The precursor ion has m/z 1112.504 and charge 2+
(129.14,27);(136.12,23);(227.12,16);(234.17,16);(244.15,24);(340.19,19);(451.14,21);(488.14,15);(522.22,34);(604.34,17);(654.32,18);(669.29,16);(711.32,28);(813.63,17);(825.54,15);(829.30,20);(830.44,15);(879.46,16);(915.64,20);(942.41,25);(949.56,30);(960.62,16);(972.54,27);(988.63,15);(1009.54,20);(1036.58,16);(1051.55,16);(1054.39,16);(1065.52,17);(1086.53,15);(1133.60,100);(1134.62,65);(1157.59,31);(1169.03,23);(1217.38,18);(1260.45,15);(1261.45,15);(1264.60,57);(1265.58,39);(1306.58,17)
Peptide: DQEDEETIMPSPTFSELQK
Chance of being right: 90%
Mods: none
Elemental formula: C94H146N22O38S
Theoretical neutral mass: 2222.9889 Da
Explained intensity: 47%
Backbone bonds with an ion: 7 of 18
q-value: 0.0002
Peaks accounted for: y5 (604.34), y8 (949.56), y9 (1036.58), y10 (1133.60), y11 (1264.60), b2 (244.15), b4 (488.14), y1-H2O (129.14), b2-NH3 (227.12), b7-H2O (829.30), b8-H2O (942.41), y10 M+1 (1134.62), y11 M+1 (1265.58)

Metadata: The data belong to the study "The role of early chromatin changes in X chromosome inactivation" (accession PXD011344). Organism(s): Mus musculus. Nuclear extracts, anti-FLAG M2 magnetic bead IP, on-bead trypsin/LysC digestion, C18 StageTip desalting; nano-LC on 50 cm C18 column, 100 min gradient, Orbitrap Fusion with HCD fragmentation and ion trap MS2; label-free quantification. The sample: strain: TX1072 female embryonic stem cell line or derived clone; material: embryonic stem cell nuclear extract; extract: anti-FLAG immunoprecipitation, on-bead digest. Protease: trypsin. The mass spectrometer used was Orbitrap Fusion, with HCD as the fragmentation method. MS2 resolution: low (0.5 m/z tolerance).